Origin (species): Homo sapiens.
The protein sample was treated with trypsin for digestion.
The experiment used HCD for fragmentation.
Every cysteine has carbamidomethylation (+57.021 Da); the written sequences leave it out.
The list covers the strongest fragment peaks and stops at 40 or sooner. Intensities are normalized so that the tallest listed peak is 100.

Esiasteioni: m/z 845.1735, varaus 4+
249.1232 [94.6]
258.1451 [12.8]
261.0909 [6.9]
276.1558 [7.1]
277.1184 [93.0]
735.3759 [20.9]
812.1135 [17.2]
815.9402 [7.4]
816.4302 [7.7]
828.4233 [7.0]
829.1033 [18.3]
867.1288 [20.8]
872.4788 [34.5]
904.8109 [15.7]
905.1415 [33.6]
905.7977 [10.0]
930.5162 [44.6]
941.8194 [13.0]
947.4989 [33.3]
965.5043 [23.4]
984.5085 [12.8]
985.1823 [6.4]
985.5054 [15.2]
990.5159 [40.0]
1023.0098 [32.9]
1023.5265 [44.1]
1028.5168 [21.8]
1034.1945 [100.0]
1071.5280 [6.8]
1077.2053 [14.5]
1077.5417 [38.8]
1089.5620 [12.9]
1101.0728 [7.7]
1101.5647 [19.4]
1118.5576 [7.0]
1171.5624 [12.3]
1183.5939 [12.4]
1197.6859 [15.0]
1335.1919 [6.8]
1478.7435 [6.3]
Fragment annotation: {"249.1232": "a2", "258.1451": "y2-H2O", "261.0909": "EM internal", "276.1558": "y2", "277.1184": "b2", "735.3759": "y6", "815.9402": "y14^2+", "829.1033": "y22^3+", "872.4788": "y15^2+", "904.8109": "y24^3+", "905.1415": "y24^3+ iso1", "947.4989": "y25^3+", "965.5043": "y17^2+", "990.5159": "y26^3+", "1023.0098": "y18^2+", "1034.1945": "y27^3+", "1077.2053": "y28^3+", "1077.5417": "b28^3+", "1101.0728": "y20^2+", "1101.5647": "y20^2+ iso1"}
First choice: FEMEQNLRQGVDADINGLRQVLDNLTMEK selected as M+1
Est. probability: 90%
Molecular formula: C142H234N42O49S2 | From protein: Keratin, type I cytoskeletal 9 (KRT9, P35527) | Taxon: Homo sapiens | Precursor neutral mass: 3376.665 Da (M+1 peak) | Order taken from the database: N6-L7, R8-Q9, G10-V11, A13-D14, N16-D23, N24-M27